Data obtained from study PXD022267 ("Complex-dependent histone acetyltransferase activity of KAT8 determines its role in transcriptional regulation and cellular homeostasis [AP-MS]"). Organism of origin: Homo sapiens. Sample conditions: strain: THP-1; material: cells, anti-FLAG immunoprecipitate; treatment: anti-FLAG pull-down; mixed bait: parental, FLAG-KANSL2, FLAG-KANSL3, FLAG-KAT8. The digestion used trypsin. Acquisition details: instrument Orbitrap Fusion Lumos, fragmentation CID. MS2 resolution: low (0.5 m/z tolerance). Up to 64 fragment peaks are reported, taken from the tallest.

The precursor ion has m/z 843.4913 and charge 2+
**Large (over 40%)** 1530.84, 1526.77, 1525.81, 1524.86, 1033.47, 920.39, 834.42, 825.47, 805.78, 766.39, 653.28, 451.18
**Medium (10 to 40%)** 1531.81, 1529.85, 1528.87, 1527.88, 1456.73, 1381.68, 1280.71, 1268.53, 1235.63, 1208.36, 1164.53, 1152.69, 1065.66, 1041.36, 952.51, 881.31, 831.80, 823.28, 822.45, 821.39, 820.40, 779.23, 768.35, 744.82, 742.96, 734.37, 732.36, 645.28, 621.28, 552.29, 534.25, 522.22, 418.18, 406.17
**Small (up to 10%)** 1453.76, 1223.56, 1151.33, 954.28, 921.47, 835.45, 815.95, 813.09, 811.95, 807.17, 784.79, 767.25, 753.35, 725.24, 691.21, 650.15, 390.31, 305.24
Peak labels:
451.18,y1 +K[TMTpro]
522.22,y2 +A
653.28,y3 +M
766.39,y4 +I
881.31,y5 +D
952.51,y6 +A
1065.66,y7 +L
1152.69,y8 +S
1223.56,y9 +A
1280.71,y10 +G
406.17,b1 +[TMTpro]-T
534.25,b3 +GA
621.28,b4 +S
734.37,b5 +L
920.39,b7 +AD
1033.47,b8 +I
1164.53,b9 +M
1235.63,b10 +A
834.42,p-H2O^2
767.25,y4 13C
921.47,b7 13C
Proposed peptide: [TMTpro]-TGASLADIMAK[TMTpro]
P(correct): 0.99
Modified residues: a TMTpro tag on the N-terminus and a TMTpro tag on K11
Elemental formula: C61[13C]14H130N14[15N]4O22S
Bond coverage: 10 of 10
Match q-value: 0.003
Protein's organism: Homo sapiens
Measured neutral mass: 1684.968 Da
Cleavage: one end was not made by the enzyme
Order not shown by the fragments: none